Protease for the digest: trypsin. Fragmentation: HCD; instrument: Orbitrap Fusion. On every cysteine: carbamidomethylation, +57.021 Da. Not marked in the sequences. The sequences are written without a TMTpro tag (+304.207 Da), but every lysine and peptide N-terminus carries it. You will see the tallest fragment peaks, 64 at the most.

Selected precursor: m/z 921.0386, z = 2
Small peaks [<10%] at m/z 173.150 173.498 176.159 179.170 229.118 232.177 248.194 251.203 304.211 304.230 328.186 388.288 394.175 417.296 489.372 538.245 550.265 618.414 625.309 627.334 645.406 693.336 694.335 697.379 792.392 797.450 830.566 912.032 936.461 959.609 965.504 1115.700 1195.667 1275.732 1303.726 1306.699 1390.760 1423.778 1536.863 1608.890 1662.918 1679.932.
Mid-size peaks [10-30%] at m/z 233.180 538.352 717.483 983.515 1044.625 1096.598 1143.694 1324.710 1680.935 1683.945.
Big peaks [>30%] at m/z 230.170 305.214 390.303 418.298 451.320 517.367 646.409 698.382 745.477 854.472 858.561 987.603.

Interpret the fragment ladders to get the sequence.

The precursor m/z of 921.0386 at charge 2+ translates to a neutral mass of 1840.063 Da.

The y series is read from the C-terminus and starts from water plus a proton (19.018):
y1 451.320: +432.302 = K(+304.21)
y2 538.352: +87.032 = S
y3 698.382: +160.030 = C(+57.02)
y4 797.450: +99.068 = V
y5 854.472: +57.022 = G
y6 983.515: +129.043 = E
y7 1096.598: +113.083 = L/I
y8 1195.667: +99.069 = V
y9 1324.710: +129.043 = E
y10 1423.778: +99.068 = V
From the last y ion to the whole peptide (MH+): 417.29 = L/I with the terminal +304.21

Take a proton (1.007) as the start and read the b series from the N-terminus:
b1 418.298: +417.291 = L/I with the terminal +304.21
b2 517.367: +99.069 = V
b3 646.409: +129.042 = E
b4 745.477: +99.068 = V
b5 858.561: +113.084 = L/I
b6 987.603: +129.042 = E
b7 1044.625: +57.022 = G
b8 1143.694: +99.069 = V
b9 1303.726: +160.032 = C(+57.02)
b10 1390.760: +87.034 = S
Spacing between the final b ion and MH+ minus water: 432.30 = K(+304.21)

Spectrum assigned to LVEVLEGVCSK (calc. 1840.063 Da). The ladders do not distinguish L from I.

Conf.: very strong
Peak labels:
- 229.118: internal-VE
- 305.214: intact tag
- 328.186: internal-VEV
- 390.303: a1
- 418.298: b1
- 451.320: y1
- 489.372: a2
- 517.367: b2
- 538.352: y2
- 618.414: a3
- 646.409: b3
- 698.382: y3
- 717.483: a4
- 745.477: b4
- 797.450: y4
- 830.566: a5
- 854.472: y5
- 858.561: b5
- 912.032: parent-H2O^2
- 959.609: a6
- 965.504: y6-H2O
- 983.515: y6
- 987.603: b6
- 1044.625: b7
- 1096.598: y7
- 1115.700: a8
- 1143.694: b8
- 1195.667: y8
- 1275.732: a9
- 1303.726: b9
- 1306.699: y9-H2O
- 1324.710: y9
- 1390.760: b10
- 1423.778: y10